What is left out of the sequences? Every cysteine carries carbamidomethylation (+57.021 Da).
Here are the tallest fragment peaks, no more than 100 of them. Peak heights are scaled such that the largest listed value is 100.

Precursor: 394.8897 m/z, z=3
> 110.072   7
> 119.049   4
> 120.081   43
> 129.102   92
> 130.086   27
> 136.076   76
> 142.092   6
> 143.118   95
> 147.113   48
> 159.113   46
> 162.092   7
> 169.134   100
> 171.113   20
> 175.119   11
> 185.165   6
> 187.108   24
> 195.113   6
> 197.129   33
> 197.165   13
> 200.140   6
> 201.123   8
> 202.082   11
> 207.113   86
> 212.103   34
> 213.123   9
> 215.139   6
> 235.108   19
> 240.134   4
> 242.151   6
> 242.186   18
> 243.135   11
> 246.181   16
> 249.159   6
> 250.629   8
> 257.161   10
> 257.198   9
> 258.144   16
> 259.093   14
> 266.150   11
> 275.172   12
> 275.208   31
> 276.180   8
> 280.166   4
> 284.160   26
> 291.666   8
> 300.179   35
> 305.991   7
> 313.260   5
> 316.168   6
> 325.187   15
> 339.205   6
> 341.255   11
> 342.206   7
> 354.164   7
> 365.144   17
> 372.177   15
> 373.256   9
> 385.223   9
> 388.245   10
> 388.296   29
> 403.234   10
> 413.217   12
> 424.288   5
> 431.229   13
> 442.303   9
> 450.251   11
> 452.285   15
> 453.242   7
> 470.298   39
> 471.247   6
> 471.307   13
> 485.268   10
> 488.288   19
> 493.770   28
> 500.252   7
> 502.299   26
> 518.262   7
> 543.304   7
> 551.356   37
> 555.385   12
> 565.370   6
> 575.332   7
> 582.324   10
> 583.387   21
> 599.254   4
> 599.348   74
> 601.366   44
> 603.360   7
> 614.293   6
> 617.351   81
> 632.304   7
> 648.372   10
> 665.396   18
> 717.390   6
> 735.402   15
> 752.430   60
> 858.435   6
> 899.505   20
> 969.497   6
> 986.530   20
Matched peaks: 120.08 is Imm-F, 129.10 is y1-H2O, 130.09 is y1-NH3, 136.08 is Imm-Y, 147.11 is y1, 169.13 is a2, 197.13 is b2, 257.20 is y2-H2O, 266.15 is b3-H2O, 275.21 is y2, 276.18 is y4^2, 284.16 is b3, 365.14 is internal SNY, 388.30 is y3, 403.23 is a4, 413.22 is b4-H2O, 431.23 is b4, 450.25 is y7^2, 493.77 is y8^2, 500.25 is b5-H2O, 518.26 is b5, 543.30 is y9^2, 551.36 is y4, 614.29 is b6-H2O, 632.30 is b6, 648.37 is y5-NH3, 665.40 is y5, 735.40 is y6-NH3, 752.43 is y6, 899.51 is y7, 969.50 is y8-NH3, 986.53 is y8
Candidate: PVSFSNYLKK [0.99]
Bond coverage: 9 of 9
Protein: Protein MEMO1 (MEMO1, Q9Y316)
Position in protein: 229-238
Organism: Homo sapiens
Neutral mass: 1181.647 Da
Residues whose order the peaks leave open: none

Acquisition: The biological material was derived from Homo sapiens. Frag. method: HCD.